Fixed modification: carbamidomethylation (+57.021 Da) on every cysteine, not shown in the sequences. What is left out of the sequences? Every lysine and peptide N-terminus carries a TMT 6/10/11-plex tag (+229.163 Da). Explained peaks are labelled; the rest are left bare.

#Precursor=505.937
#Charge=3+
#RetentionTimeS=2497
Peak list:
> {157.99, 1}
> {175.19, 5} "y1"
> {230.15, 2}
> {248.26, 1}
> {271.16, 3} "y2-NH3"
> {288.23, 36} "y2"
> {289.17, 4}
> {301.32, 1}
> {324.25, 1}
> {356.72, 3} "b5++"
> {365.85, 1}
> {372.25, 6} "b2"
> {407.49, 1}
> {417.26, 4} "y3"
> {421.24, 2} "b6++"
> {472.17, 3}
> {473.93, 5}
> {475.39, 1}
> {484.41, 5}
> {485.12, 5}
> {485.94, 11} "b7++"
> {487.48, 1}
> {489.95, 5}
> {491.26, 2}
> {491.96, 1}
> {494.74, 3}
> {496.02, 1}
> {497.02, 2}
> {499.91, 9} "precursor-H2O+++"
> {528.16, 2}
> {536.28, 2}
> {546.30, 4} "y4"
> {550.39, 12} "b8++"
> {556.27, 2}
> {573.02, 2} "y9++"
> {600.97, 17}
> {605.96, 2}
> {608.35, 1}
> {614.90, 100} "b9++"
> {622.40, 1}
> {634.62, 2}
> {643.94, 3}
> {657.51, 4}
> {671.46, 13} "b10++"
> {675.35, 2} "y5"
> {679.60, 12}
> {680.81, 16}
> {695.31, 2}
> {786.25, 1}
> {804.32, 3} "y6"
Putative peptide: AAPSREEEELR 99%
Cleavages seen: 7 of 10
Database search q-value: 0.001
From protein: Charged multivesicular body protein 4b (PAPYR_754, A0ABQ8UWB9)
Location: 216-226

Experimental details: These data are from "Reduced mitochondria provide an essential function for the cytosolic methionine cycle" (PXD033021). This sample is of Paratrimastix pyriformis origin. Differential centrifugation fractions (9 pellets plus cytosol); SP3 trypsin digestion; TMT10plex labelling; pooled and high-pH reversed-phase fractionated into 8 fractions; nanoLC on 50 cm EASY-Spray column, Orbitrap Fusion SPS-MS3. Digestion was done with trypsin. Run on Orbitrap Fusion, fragmented with CID. Fragment tolerance: 0.5 m/z.